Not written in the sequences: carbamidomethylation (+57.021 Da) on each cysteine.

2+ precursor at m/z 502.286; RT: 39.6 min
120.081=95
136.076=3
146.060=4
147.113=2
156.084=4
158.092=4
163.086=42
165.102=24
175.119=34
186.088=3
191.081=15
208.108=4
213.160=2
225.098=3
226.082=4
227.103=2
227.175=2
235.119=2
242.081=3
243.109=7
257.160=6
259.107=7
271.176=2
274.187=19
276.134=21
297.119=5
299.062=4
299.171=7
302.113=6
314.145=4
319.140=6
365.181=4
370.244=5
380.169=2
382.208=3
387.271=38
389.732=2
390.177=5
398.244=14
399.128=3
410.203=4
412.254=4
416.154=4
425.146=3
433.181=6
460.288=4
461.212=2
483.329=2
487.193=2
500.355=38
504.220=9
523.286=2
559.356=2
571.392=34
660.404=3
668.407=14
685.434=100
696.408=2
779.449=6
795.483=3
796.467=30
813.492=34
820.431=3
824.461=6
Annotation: no assignments
Possible identities: unidentified
Precursor neutral mass: 1002.557 Da

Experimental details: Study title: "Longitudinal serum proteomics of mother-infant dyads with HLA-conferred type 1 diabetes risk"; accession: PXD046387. This one is from Homo sapiens. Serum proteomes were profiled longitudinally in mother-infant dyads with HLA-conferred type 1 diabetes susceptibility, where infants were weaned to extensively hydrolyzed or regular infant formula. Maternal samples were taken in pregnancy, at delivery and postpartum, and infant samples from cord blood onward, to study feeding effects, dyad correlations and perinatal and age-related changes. Conditions of this sample: material: cord blood serum; clinical group: HLA-conferred type 1 diabetes risk; time: birth. Cleaved with trypsin. The peptide ions were fragmented by HCD; the mass spectrometer was Q Exactive HF.